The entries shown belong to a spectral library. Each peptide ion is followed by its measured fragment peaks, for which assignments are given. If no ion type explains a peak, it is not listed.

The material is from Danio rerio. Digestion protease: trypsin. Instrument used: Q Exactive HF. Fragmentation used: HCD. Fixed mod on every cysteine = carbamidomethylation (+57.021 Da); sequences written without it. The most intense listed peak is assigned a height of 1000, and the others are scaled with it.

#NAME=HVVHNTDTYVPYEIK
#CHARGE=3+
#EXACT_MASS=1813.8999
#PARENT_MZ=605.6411
│ ProductMz │ Height │ Annotation │
│ 260.195 │ 274 │ y2 │
│ 344.680 │ 229 │ b6 2+ │
│ 402.191 │ 423 │ b7 2+ │
│ 443.712 │ 281 │ b8-H2O 2+ │
│ 452.715 │ 375 │ b8 2+ │
│ 473.264 │ 216 │ b4 │
│ 534.245 │ 220 │ b9 2+ │
│ 649.358 │ 1000 │ y5 │
//
Assignment confidence: very high, 99%

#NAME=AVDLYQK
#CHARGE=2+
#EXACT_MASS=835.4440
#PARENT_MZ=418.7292
│ ProductMz │ Height │ Annotation │
│ 143.118 │ 1000 │ a2 │
│ 147.113 │ 178 │ y1 │
│ 171.112 │ 286 │ b2 │
│ 258.144 │ 136 │ a3 │
│ 275.170 │ 163 │ y2 │
│ 286.139 │ 86 │ b3 │
│ 392.182 │ 107 │ internal-DLY │
│ 438.234 │ 150 │ y3 │
│ 551.321 │ 185 │ y4 │
│ 666.345 │ 783 │ y5 │
│ 765.421 │ 42 │ y6 │
//
Assignment confidence: very high, 99%